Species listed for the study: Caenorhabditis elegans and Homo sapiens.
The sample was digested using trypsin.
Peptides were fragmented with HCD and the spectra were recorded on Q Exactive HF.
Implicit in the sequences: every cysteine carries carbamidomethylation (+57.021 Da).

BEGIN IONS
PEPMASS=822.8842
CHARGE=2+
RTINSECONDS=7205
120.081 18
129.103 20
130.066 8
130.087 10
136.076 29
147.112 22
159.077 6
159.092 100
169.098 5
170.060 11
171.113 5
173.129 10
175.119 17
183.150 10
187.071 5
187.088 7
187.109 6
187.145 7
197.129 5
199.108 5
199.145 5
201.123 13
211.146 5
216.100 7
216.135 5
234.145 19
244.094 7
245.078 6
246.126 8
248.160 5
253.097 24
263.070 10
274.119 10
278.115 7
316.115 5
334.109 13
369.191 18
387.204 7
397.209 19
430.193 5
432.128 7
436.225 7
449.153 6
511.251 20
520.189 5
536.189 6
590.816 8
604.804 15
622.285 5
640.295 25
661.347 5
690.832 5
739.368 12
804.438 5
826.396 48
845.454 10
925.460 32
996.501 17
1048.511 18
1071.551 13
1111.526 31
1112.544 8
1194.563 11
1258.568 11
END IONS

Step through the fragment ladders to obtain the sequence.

With a charge of 2+, the precursor at m/z 822.8842 amounts to 1643.754 Da as a neutral molecule.

With water plus a proton (19.018) as the starting point, the y ladder from the C-terminus reads:
y1 147.112: +128.094 = K
y2 234.145: +87.033 = S
y3 397.209: +163.064 = Y
y4 511.251: +114.042 = N
y5 640.295: +129.044 = E
y6 739.368: +99.073 = V
y7 826.396: +87.028 = S
y8 925.460: +99.064 = V
y9 996.501: +71.041 = A
y10 1111.526: +115.025 = D
y11 1258.568: +147.042 = M(+15.99)
End of the y ladder to MH+: 386.19 = a gap that this step does not resolve

Reading from the N-terminal end, the b series starts at a proton (1.007):
b2 201.123: +200.116 = a gap consistent with L/I + S, or T + V
b3 387.204: +186.081 = W

Combined: [200.116]WM(ox)DAVSVENYSK. These steps give only the mass of each gap.

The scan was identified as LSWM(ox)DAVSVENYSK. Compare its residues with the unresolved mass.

The gap of 200.116 is LS, calculated 200.116.
Peptide mass: 1643.750 Da (calculated).

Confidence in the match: confident
Peaks accounted for:
- 129.10: y1-H2O
- 130.09: y1-NH3
- 136.08: immonium Y
- 147.11: y1
- 159.08: int DA-CO
- 159.09: immonium W
- 169.10: int VS-H2O
- 171.11: int AV
- 173.13: a2
- 187.07: int DA
- 187.11: int VS
- 201.12: b2
- 216.10: int EN-CO
- 216.14: y2-H2O
- 234.15: y2
- 244.09: int EN
- 246.13: int SW-CO
- 263.07: int M(ox)D
- 274.12: int SW
- 278.12: int NY
- 334.11: int M(ox)DA
- 369.19: b3-H2O
- 387.20: b3
- 397.21: y3
- 430.19: int SVEN
- 511.25: y4
- 520.19: int WM(ox)DA
- 622.29: y5-H2O
- 640.30: y5
- 739.37: y6
- 826.40: y7
- 925.46: y8
- 996.50: y9
- 1111.53: y10
- 1194.56: y11-CH4SO
- 1258.57: y11